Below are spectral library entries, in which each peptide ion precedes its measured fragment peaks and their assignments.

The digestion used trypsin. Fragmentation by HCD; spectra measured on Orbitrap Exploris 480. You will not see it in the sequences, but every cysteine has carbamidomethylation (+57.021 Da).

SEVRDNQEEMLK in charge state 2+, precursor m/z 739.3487
1. 102.055 = 112 (imm E)
2. 104.053 = 394 (imm M)
3. 120.831 = 38
4. 129.102 = 575 (y1-H2O)
5. 130.086 = 375 (y1-NH3)
6. 135.392 = 38
7. 147.112 = 917 (y1)
8. 189.086 = 61 (a2)
9. 217.081 = 147 (b2)
10. 217.136 = 43
11. 242.185 = 72 (y2-H2O)
12. 259.090 = 35 (int(EE))
13. 260.196 = 518 (y2)
14. 391.236 = 285 (y3)
15. 415.194 = 39 (b7++)
16. 465.713 = 35
17. 471.201 = 60 (b8-NH3++)
18. 472.250 = 52 (b4)
19. 479.713 = 200 (b8++)
20. 490.269 = 28
21. 502.271 = 36 (y4-H2O)
22. 520.278 = 172 (y4)
23. 526.714 = 37
24. 530.239 = 71
25. 535.228 = 59 (b9-H2O++)
26. 535.724 = 128 (b9-NH3++)
27. 544.235 = 458 (b9++)
28. 571.758 = 32
29. 587.278 = 118 (b5)
30. 601.235 = 28
31. 609.754 = 85 (b10++)
32. 622.801 = 37 (y10-NH3++)
33. 631.312 = 739 (y10++)
34. 649.319 = 62 (y5)
35. 666.298 = 29 (b11++)
36. 701.320 = 61 (b6)
37. 706.846 = 85
38. 712.371 = 83
39. 721.830 = 40
40. 722.332 = 45
41. 729.869 = 32
42. 730.347 = 198 (prec-H2O++)
43. 730.841 = 302 (prec-NH3++)
44. 742.349 = 28
45. 829.377 = 144 (b7)
46. 871.383 = 51
47. 891.423 = 103 (y7)
48. 930.422 = 54 (a8)
49. 958.420 = 353 (b8)
50. 988.454 = 32
51. 1002.438 = 43
52. 1006.452 = 84 (y8)
53. 1059.469 = 91 (a9)
54. 1070.437 = 38 (b9-NH3)
55. 1087.463 = 994 (b9)
56. 1115.498 = 34
57. 1145.533 = 45 (y9-NH3)
58. 1190.509 = 141 (a10)
59. 1201.501 = 32
60. 1218.504 = 999 (b10)
61. 1303.592 = 257 (a11)
62. 1331.588 = 657 (b11)
63. 1348.616 = 42
64. 1349.598 = 98
Match probability: 0.99

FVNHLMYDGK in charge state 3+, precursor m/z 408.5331
1. 102.055 = 41
2. 104.053 = 32 (imm M)
3. 110.071 = 59 (imm H)
4. 115.086 = 31
5. 119.049 = 64
6. 120.081 = 358 (imm F)
7. 129.102 = 130 (y1-H2O)
8. 130.086 = 24 (y1-NH3)
9. 136.075 = 999 (imm Y)
10. 147.044 = 101
11. 147.113 = 66 (y1)
12. 157.133 = 34
13. 158.092 = 23
14. 175.119 = 117
15. 186.123 = 83 (y2-H2O)
16. 199.180 = 25
17. 202.085 = 21
18. 203.103 = 34
19. 204.133 = 76 (y2)
20. 214.119 = 24
21. 218.149 = 19
22. 219.149 = 49 (a2)
23. 230.113 = 24
24. 231.096 = 31
25. 232.140 = 22
26. 237.135 = 23
27. 251.150 = 20
28. 252.109 = 25
29. 261.155 = 46
30. 263.671 = 39
31. 265.118 = 149
32. 293.113 = 53
33. 293.188 = 33
34. 319.162 = 20 (y3)
35. 320.213 = 34
36. 332.191 = 86
37. 351.184 = 29
38. 351.687 = 32
39. 392.206 = 21
40. 392.726 = 48
41. 401.240 = 635
42. 418.265 = 20
43. 432.207 = 31 (y7++)
44. 435.234 = 65
45. 445.276 = 84
46. 456.755 = 102
47. 465.761 = 243
48. 482.232 = 21 (y4)
49. 489.232 = 28 (y8++)
50. 521.277 = 158
51. 530.282 = 766
52. 548.318 = 35
53. 554.331 = 39
54. 558.360 = 67
55. 564.316 = 29
56. 585.370 = 58
57. 604.345 = 74
58. 613.264 = 27 (y5)
59. 632.395 = 26
60. 667.413 = 51
61. 713.394 = 41
62. 726.346 = 33 (y6)
63. 784.443 = 38
64. 885.455 = 21
Match probability: 0.99

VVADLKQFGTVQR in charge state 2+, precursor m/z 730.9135
1. 101.071 = 62 (imm Q)
2. 104.053 = 47
3. 110.071 = 46
4. 120.081 = 61 (imm F)
5. 129.102 = 638
6. 136.075 = 97
7. 147.112 = 82
8. 171.149 = 553 (a2)
9. 175.119 = 246 (y1)
10. 199.144 = 574 (b2)
11. 242.185 = 113 (a3)
12. 270.180 = 91 (b3)
13. 286.141 = 108 (int(VAD))
14. 300.156 = 45 (int(ADL))
15. 303.177 = 81 (y2)
16. 325.188 = 74
17. 342.213 = 64
18. 371.231 = 56
19. 385.208 = 432 (b4)
20. 399.223 = 206 (int(VADL))
21. 402.244 = 54 (y3)
22. 436.231 = 48
23. 470.299 = 108 (a5)
24. 482.273 = 166 (y8++)
25. 488.279 = 42
26. 498.292 = 133 (b5)
27. 503.295 = 68 (y4)
28. 529.275 = 46
29. 538.814 = 294 (y9++)
30. 552.345 = 53
31. 560.314 = 342 (y5)
32. 574.273 = 75
33. 596.330 = 157 (y10++)
34. 623.330 = 52 (y11-NH3++)
35. 631.845 = 525 (y11++)
36. 639.789 = 46
37. 665.438 = 65
38. 666.442 = 69
39. 681.381 = 206 (y12++)
40. 695.285 = 45
41. 707.383 = 559 (y6)
42. 714.380 = 63
43. 721.875 = 181
44. 722.396 = 261 (prec-NH3++)
45. 736.441 = 44 (b7-H2O)
46. 754.443 = 148 (b7)
47. 795.483 = 43
48. 817.423 = 72 (y7-H2O)
49. 818.412 = 146 (y7-NH3)
50. 827.482 = 44
51. 830.479 = 66
52. 835.441 = 999 (y7)
53. 901.512 = 71 (b8)
54. 963.536 = 654 (y8)
55. 974.555 = 63
56. 975.555 = 177
57. 976.557 = 240
58. 982.466 = 47
59. 1044.566 = 57
60. 1076.620 = 216 (y9)
61. 1147.546 = 82
62. 1191.646 = 208 (y10)
63. 1262.682 = 424 (y11)
64. 1264.666 = 226
Match probability: 0.99

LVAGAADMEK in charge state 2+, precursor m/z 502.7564
1. 101.071 = 78
2. 102.055 = 42 (imm E)
3. 110.071 = 43
4. 120.081 = 58
5. 129.102 = 999 (y1-H2O)
6. 130.086 = 98 (y1-NH3)
7. 136.075 = 56
8. 147.113 = 176 (y1)
9. 157.133 = 41
10. 171.112 = 33
11. 175.119 = 62
12. 181.060 = 33
13. 185.164 = 840 (a2)
14. 198.087 = 42
15. 200.139 = 46
16. 202.082 = 79
17. 213.159 = 337 (b2)
18. 217.063 = 75
19. 219.148 = 50
20. 228.134 = 37 (int(VAG))
21. 238.118 = 37
22. 242.185 = 45
23. 262.085 = 102
24. 315.166 = 51
25. 345.177 = 156
26. 375.169 = 76
27. 392.214 = 65
28. 407.196 = 73 (y3)
29. 409.225 = 34
30. 410.739 = 34
31. 475.917 = 41
32. 481.258 = 60
33. 481.594 = 43
34. 494.258 = 37
35. 494.755 = 38
36. 521.255 = 64
37. 522.219 = 54 (y4)
38. 522.787 = 53
39. 566.304 = 160
40. 592.293 = 76
41. 593.264 = 66 (y5)
42. 608.304 = 40
43. 622.843 = 70
44. 625.331 = 45
45. 660.337 = 37
46. 664.294 = 46 (y6)
47. 671.338 = 70
48. 672.323 = 35
49. 679.867 = 34
50. 684.856 = 35
51. 685.355 = 47
52. 689.344 = 733
53. 721.315 = 221 (y7)
54. 729.403 = 37
55. 742.388 = 47
56. 759.410 = 36
57. 762.416 = 33
58. 764.350 = 43
59. 792.354 = 940 (y8)
60. 817.434 = 64
61. 820.466 = 36
62. 858.444 = 46
63. 877.436 = 38
64. 891.422 = 80 (y9)
Match probability: 0.99

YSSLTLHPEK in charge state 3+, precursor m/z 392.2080
1. 102.055 = 24 (imm E)
2. 110.071 = 135 (imm H)
3. 119.049 = 60
4. 129.066 = 34
5. 129.102 = 27 (y1-H2O)
6. 130.086 = 31 (y1-NH3)
7. 136.075 = 999 (imm Y)
8. 147.044 = 34
9. 147.076 = 64 (int(SS-CO))
10. 147.112 = 50 (y1)
11. 173.128 = 193 (int(SL-CO))
12. 175.071 = 51 (int(SS))
13. 175.118 = 19
14. 178.086 = 56
15. 187.144 = 23 (int(LT-CO))
16. 195.087 = 20
17. 197.128 = 33 (int(LT-H2O))
18. 199.107 = 18 (int(PE-CO))
19. 201.123 = 48 (int(SL))
20. 215.138 = 35 (int(LT))
21. 223.107 = 132 (a2)
22. 227.102 = 30 (int(PE))
23. 235.118 = 22 (int(HP))
24. 251.102 = 33 (b2)
25. 251.150 = 11 (int(LH))
26. 258.144 = 12 (y2-H2O)
27. 270.143 = 40
28. 276.155 = 17 (y2)
29. 293.148 = 29
30. 302.169 = 15 (int(SLT))
31. 307.143 = 12
32. 352.197 = 72 (int(TLH))
33. 355.195 = 15 (y3-H2O)
34. 361.199 = 12
35. 362.704 = 29 (y6++)
36. 371.191 = 23
37. 373.207 = 207 (y3)
38. 377.200 = 16
39. 386.538 = 40
40. 389.204 = 11 (int(SSLT))
41. 419.245 = 54 (y7++)
42. 432.235 = 38
43. 438.733 = 15
44. 449.723 = 30
45. 453.753 = 27 (y8-H2O++)
46. 462.761 = 48 (y8++)
47. 465.283 = 27 (int(LTLH))
48. 467.242 = 26
49. 488.767 = 11
50. 492.254 = 38 (y4-H2O)
51. 497.269 = 17 (y9-H2O++)
52. 506.276 = 40 (y9++)
53. 510.266 = 72 (y4)
54. 545.317 = 19
55. 564.351 = 15
56. 613.283 = 19
57. 623.347 = 54 (y5)
58. 639.346 = 14
59. 682.383 = 16
60. 706.390 = 13 (y6-H2O)
61. 724.398 = 237 (y6)
62. 739.394 = 27
63. 837.480 = 71 (y7)
64. 924.518 = 12 (y8)
Match probability: 0.99